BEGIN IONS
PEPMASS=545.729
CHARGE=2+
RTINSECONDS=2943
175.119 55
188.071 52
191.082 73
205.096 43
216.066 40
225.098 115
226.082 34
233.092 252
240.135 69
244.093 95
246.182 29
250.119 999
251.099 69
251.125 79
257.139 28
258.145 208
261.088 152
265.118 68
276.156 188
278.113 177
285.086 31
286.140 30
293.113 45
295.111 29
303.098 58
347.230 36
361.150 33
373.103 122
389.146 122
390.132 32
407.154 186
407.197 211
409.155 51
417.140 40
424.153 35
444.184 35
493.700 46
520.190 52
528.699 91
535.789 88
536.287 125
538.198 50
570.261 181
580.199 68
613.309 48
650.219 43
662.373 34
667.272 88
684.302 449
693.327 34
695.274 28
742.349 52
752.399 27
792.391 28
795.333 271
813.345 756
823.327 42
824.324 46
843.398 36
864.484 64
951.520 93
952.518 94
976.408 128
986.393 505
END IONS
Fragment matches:
  226.082 internal-EN-H2O
  244.093 internal-EN
  250.119 a2
  258.145 y2-H2O
  261.088 b2-NH3
  265.118 internal-YE-CO
  276.156 y2
  278.113 b2
  293.113 internal-YE
  295.111 internal-YM
  389.146 b3-H2O
  390.132 b3-NH3
  407.154 b3
  407.197 y3
  409.155 internal-NYM
  424.153 internal-YME
  538.198 internal-ENYM
  570.261 y4
  667.272 y5-NH3
  684.302 y5
  795.333 y6-H2O
  813.345 y6
  976.408 y7
Best candidate: NYENYMEK
Estimated confidence: 99%
PTMs: none
Elemental formula: C47H67N11O17S
Calculated monoisotopic mass: 1089.4437 Da
Bond coverage: 6 of 7
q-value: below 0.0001
Protein: Methionine--tRNA ligase (metG, O67298)
Protein positions: 388-395
Organism: Aquifex aeolicus
Measured neutral mass: 1089.443 Da
Looks chimeric with: HSLFQETVK, 2+, precursor 544.79. Ions: b2 225.098, y2 246.182, y3 347.230, b5 613.309, b6 742.349, b7 843.398, y7 864.484, y8 951.520

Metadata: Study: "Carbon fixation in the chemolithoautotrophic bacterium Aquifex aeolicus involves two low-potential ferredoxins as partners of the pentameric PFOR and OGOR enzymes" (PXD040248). Taxonomy: Aquifex aeolicus. Enzyme used for proteolysis: trypsin. The peptide ions were fragmented by HCD; the mass spectrometer was Q Exactive.